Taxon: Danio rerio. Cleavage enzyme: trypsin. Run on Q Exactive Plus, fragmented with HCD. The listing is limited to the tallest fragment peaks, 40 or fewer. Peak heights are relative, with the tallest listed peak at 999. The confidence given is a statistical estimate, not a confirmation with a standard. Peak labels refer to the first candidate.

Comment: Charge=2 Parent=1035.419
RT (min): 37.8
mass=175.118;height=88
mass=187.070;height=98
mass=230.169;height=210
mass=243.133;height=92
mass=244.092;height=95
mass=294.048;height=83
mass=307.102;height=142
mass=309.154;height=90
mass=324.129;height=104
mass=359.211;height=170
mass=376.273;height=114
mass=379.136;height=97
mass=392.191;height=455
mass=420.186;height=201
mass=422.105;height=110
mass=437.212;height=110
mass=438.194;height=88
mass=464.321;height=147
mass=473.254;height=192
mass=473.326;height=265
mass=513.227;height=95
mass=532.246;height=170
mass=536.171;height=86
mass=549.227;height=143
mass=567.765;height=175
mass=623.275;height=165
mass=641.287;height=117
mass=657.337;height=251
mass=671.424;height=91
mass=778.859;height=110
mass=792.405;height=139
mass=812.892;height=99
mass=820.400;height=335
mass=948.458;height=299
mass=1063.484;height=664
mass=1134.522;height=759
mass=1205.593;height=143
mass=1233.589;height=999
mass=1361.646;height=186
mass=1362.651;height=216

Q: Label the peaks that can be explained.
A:
359.211 b1
473.254 b3
657.337 b5
820.400 b6
948.458 b7
1063.484 b8
1134.522 b9
1233.589 b10
1361.646 b11
187.070 y2-H2O
792.405 a6
1205.593 a10
243.133 internal-LE
244.092 internal-QD
230.169 intact tag
1362.651 b11 13C

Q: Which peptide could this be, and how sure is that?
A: (tmt)-EGGPSYQDAVQS(ph)GS(ph)LEG, high, 99%

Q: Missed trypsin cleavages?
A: Zero missed sites.

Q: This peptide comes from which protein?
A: T-complex protein 1 subunit alpha (tcp1, Q9W792), residues 540 to 556.

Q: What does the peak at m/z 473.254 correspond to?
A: You are looking at b3 at m/z 473.254, which corresponds to the first 3 residues (EGG), charge 1+.